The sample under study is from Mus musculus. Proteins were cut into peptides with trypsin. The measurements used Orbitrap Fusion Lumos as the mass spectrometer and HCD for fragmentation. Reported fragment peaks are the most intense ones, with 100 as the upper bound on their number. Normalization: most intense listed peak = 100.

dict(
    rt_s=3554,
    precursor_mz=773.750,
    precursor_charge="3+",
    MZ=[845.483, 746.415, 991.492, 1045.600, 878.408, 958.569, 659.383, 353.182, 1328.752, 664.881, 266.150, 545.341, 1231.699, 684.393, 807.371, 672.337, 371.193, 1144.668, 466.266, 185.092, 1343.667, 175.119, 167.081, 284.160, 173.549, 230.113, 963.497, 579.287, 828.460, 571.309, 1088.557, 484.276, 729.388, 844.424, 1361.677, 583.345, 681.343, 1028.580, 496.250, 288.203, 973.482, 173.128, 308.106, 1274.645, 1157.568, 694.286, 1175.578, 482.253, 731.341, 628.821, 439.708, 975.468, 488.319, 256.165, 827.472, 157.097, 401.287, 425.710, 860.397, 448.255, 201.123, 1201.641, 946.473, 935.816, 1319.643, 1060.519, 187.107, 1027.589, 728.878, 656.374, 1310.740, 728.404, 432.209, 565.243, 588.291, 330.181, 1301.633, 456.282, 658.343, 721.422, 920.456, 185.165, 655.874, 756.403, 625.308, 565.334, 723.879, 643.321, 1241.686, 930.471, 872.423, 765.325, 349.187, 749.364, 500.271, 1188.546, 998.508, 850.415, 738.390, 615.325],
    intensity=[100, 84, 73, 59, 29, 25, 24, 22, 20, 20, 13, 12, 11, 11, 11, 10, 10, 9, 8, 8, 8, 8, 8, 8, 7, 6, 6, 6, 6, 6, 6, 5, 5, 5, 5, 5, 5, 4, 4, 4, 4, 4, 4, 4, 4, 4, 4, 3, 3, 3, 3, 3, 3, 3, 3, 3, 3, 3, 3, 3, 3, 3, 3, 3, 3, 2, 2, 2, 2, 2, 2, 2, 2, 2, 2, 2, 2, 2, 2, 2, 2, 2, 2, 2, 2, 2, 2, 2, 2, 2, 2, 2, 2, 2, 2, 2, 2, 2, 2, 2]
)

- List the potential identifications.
  FC[+57.0215]KEELALPSVSIVSNGSLIR [0.99]

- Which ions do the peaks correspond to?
  845.483 [y8], 746.415 [y7], 991.492 [b8], 1045.600 [y10], 878.408 [b7], 958.569 [y9], 659.383 [y6], 1328.752 [y13], 664.881 [y13++], 266.150 [internal-PSV-H2O], 545.341 [y5], 1231.699 [y12], 807.371 [b6], 672.337 [b12-H2O++], 371.193 [internal-PSVS], 1144.668 [y11], 185.092 [internal-PS], 1343.667 [b12-H2O], 175.119 [y1], 167.081 [internal-PS-H2O], 284.160 [internal-PSV], 963.497 [a8], 579.287 [b10-H2O++], 828.460 [y8-NH3], 484.276 [internal-PSVSI], 729.388 [y7-NH3], 1361.677 [b12], 583.345 [internal-PSVSIV], 681.343 [b12++], 1028.580 [y10-NH3], 496.250 [b8++], 288.203 [y2], 973.482 [b8-H2O], 173.128 [internal-SI-CO], 308.106 [b2], 1274.645 [b11], 1157.568 [b10-H2O], 694.286 [b5], 1175.578 [b10], 628.821 [b11-H2O++], 439.708 [b7++], 488.319 [y4], 827.472 [y8-H2O], 157.097 [internal-PS-CO], 401.287 [y3], 860.397 [b7-H2O], 201.123 [internal-SI], 187.107 [internal-SV], 1027.589 [y10-H2O], 728.878 [b13-H2O++], 656.374 [y13-NH3++], 1310.740 [y13-H2O], 728.404 [y7-H2O], 565.243 [b4], 588.291 [b10++], 721.422 [y14++], 655.874 [y13-H2O++], 500.271 [internal-KEEL], 850.415 [a7]

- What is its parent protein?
  S-adenosylmethionine-dependent nucleotide dehydratase RSAD2 (Rsad2, Q8CBB9), residues 143 to 163.

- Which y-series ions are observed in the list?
  y1, y2, y3, y4, y5, y6, y7, y8, y9, y10, y11, y12, y13 and y14.